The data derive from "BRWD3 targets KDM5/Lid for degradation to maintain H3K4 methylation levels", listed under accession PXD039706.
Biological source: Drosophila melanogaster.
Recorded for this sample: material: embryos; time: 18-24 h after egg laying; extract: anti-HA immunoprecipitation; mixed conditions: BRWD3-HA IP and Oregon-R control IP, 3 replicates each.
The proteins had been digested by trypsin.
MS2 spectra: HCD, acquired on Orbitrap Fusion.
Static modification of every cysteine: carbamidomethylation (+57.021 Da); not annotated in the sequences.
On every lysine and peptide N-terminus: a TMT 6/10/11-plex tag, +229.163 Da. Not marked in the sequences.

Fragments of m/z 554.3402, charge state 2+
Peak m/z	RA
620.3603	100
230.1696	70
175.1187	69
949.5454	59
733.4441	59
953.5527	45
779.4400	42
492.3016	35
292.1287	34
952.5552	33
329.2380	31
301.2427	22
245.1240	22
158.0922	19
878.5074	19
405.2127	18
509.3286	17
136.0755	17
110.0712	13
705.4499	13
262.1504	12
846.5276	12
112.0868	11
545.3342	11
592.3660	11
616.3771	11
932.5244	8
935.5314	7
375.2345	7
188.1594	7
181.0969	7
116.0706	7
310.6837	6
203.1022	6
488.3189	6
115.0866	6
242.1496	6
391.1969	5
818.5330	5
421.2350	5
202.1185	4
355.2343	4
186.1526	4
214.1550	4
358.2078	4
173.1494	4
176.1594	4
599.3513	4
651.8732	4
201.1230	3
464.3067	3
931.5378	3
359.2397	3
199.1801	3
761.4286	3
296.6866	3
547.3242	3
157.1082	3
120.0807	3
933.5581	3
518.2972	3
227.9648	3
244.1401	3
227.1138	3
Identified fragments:
- immonium R-NH3, 112.0868
- immonium Y, 136.0755
- y1-H2O, 157.1082
- y1-NH3, 158.0922
- y1, 175.1187
- internal-IS, 201.1230
- internal-QL-CO, 214.1550
- whole tag, 230.1696
- internal-QL, 242.1496
- y2-H2O, 244.1401
- y2-NH3, 245.1240
- y2, 262.1504
- internal-YQ, 292.1287
- a1, 301.2427
- b1, 329.2380
- internal-QLI, 355.2343
- y3-NH3, 358.2078
- y3, 375.2345
- internal-YQL, 405.2127
- a2, 464.3067
- y4, 488.3189
- b2, 492.3016
- internal-YQLI, 518.2972
- parent-H2O^2+, 545.3342
- a3, 592.3660
- y5-NH3, 599.3513
- y5, 616.3771
- b3, 620.3603
- a4, 705.4499
- b4, 733.4441
- y6-H2O, 761.4286
- y6, 779.4400
- a5, 818.5330
- b5, 846.5276
- b6, 933.5581
Top candidate: VYQLISR - very high
PTMs: only the fixed ones; Elemental formula: C48[13C]4H87N12[15N]O13; Mass error: +0.7 ppm; Matched intensity: 70%; Cleavages seen: 6 of 6; Order not fixed by the main ion series: none